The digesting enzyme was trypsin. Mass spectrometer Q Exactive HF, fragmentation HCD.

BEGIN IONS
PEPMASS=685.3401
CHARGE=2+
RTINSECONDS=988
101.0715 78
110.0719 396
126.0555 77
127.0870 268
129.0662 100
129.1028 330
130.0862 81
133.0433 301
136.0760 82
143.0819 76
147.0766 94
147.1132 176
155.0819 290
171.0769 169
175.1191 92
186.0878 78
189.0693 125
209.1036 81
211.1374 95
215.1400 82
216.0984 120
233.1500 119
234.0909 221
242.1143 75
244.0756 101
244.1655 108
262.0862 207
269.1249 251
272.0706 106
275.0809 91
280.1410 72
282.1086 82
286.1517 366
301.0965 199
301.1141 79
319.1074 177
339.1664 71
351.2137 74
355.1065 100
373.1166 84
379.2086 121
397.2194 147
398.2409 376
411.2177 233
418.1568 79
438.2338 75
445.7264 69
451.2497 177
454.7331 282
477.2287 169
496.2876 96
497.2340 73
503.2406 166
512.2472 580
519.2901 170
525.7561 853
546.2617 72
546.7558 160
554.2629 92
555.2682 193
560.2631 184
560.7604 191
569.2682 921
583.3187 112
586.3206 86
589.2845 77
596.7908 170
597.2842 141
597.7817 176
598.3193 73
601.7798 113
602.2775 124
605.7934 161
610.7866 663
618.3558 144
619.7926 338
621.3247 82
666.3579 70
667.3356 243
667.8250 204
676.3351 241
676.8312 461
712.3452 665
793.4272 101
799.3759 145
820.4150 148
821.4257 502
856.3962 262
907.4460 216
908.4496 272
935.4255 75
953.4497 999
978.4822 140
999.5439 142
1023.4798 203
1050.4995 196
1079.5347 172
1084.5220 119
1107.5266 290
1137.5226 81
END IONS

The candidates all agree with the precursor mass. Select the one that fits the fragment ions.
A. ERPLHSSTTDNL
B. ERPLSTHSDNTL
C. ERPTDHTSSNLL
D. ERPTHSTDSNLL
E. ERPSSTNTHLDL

Option B: ERPLSTHSDNTL. b and y ions matched: 6 for A, 14 for B, 3 for C, 3 for D and 4 for E.

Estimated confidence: almost certain, 99%
Peak annotations:
Imm-H	110.07
y2-H2O	215.14
y2	233.15
b2-NH3	269.12
b2	286.15
b7^2	411.22
internal SDNT	418.16
b8-H2O^2	445.73
b8^2	454.73
b4	496.29
b9-H2O^2	503.24
b9^2	512.25
b10-H2O^2	560.26
b10-NH3^2	560.76
b10^2	569.27
b5	583.32
b11-H2O^2	610.79
b11^2	619.79
b6-H2O	666.36
b6-NH3	667.34
parent-H2O^2	676.34
parent-NH3^2	676.83
a7	793.43
b7	821.43
b8	908.45
b9	1023.48
y10	1084.52
b10	1137.52